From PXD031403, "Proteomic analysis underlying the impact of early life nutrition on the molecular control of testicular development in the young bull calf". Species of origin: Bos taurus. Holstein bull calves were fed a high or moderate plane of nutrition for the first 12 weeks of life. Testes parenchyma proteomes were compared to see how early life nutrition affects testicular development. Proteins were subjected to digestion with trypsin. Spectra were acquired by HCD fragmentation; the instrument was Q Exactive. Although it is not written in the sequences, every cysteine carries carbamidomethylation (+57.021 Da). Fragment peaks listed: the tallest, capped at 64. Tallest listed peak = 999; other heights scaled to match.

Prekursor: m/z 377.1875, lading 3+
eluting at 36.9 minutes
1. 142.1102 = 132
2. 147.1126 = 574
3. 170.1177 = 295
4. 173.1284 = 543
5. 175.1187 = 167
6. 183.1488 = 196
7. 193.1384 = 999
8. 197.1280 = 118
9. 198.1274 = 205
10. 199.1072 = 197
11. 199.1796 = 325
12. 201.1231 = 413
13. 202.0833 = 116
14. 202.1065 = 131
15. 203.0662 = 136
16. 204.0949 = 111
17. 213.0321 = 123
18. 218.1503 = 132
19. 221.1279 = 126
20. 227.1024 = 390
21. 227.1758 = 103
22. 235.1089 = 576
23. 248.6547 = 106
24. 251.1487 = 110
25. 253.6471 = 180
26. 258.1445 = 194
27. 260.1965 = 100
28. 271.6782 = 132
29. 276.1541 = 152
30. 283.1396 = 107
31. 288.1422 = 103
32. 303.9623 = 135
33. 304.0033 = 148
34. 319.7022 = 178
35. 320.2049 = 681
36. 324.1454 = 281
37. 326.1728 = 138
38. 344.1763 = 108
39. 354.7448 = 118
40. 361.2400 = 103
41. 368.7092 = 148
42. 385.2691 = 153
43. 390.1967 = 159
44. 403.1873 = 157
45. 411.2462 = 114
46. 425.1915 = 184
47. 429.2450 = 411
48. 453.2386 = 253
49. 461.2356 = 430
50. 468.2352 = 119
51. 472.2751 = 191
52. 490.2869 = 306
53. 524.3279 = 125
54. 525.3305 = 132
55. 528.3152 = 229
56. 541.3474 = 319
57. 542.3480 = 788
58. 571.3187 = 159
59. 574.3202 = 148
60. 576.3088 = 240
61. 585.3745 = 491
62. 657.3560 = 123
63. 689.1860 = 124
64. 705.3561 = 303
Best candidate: WHTMLANEK, confident, 99%
Formula: C50H76N14O14S; Backbone bonds with an ion: 7 of 8; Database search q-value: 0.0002; From protein: SPRY domain-containing protein 4 (SPRYD4, A0AAA9TJJ2); Protein positions: 131-139; Organism: Bos taurus; Stretches of unproven order: W1-H2
Peak annotations: 147.1126 y1, 276.1541 y2, 390.1967 y3, 461.2356 y4, 574.3202 y5, 705.3561 y6, 324.1454 b2, 425.1915 b3, 258.1445 y2-H2O, 344.1763 y6-H2O^2+, 204.0949 b3-H2O^2+